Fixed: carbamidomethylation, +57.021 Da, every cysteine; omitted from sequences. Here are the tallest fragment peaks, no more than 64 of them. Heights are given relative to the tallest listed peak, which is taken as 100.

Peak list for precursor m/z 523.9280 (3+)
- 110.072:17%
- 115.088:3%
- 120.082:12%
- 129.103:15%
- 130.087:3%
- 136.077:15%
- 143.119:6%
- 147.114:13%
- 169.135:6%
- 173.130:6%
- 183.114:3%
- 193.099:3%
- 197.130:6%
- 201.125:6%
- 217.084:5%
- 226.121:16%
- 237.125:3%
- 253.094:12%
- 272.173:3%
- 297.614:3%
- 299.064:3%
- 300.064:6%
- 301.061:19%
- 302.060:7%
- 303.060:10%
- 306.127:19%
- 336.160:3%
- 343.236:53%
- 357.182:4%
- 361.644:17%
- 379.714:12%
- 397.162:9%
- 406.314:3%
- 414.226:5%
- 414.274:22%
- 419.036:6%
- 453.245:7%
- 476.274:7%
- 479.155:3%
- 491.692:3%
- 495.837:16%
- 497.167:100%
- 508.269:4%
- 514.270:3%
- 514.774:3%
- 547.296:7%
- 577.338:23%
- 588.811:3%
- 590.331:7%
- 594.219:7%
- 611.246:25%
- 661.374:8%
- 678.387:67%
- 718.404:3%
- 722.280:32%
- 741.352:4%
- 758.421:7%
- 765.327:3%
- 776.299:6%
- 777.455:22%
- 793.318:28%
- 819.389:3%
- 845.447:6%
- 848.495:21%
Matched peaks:
mz,ion
147.11,y1 +K
343.24,y3 +PV
414.27,y4 +A
577.34,y5 +Y
678.39,y6 +T
777.46,y7 +V
848.50,y8 +A
253.09,b2 +HD
497.17,b4 +ED
594.22,b5 +P
297.61,b5²⁺
722.28,b6 +Q
361.64,b6²⁺
793.32,b7 +A
397.16,b7²⁺
129.10,y1-H2O
130.09,y1-NH3
479.16,b4-H2O
765.33,a7
169.14,PV-CO internal
173.13,VT-CO internal
183.11,VT-H2O internal
197.13,PV internal
201.13,VT internal
226.12,PQ internal
336.16,TYA internal
110.07,immonium H
136.08,immonium Y
Best hit: HDEDPQAVTYAPVK (99%)
Chemical formula: C69H104N18O24
Monoisotopic mass: 1568.7471 Da
Precursor mass error: +9.6 ppm
Intensity explained: 68%
Bonds covered: 10 of 13
Protein: Leukocyte immunoglobulin-like receptor subfamily B member 3 (LILRB3, O75022)
Position in protein: 534-547
Neutral mass: 1568.762 Da
Residues whose order the peaks leave open: H1-D2, E3-D4, P12-V13

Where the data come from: The biological source of the sample is Homo sapiens. Ions fragmented via HCD.